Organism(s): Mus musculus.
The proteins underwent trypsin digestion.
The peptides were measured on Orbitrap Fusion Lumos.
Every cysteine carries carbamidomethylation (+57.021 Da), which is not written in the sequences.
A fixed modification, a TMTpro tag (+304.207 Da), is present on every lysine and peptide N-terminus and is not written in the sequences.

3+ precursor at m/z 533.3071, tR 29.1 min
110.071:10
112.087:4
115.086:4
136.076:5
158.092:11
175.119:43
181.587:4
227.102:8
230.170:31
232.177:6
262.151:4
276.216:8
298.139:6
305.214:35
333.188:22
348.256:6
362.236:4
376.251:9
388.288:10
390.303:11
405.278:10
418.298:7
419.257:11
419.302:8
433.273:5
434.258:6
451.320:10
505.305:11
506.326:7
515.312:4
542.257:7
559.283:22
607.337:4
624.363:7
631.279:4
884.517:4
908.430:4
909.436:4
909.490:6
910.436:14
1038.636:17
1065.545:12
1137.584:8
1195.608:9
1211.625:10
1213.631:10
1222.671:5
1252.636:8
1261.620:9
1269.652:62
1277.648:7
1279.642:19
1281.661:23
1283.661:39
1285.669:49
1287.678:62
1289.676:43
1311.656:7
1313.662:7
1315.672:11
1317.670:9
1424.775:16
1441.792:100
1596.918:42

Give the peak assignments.
y1	175.119
y2	262.151
y3	333.188
y5	559.283
y9	1222.671
b1	376.251
b2	433.273
b4	607.337
y1-NH3	158.092
y5-NH3	542.257
b7-H2O^2+	624.363
a1	348.256
a2	405.278
imm R-NH3	112.087
tag ion	305.214

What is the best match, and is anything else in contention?
AGSSKPEASR
Reliability: 0.90

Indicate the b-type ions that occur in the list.
b1, b2 and b4.

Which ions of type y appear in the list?
y1, y2, y3, y5 and y9.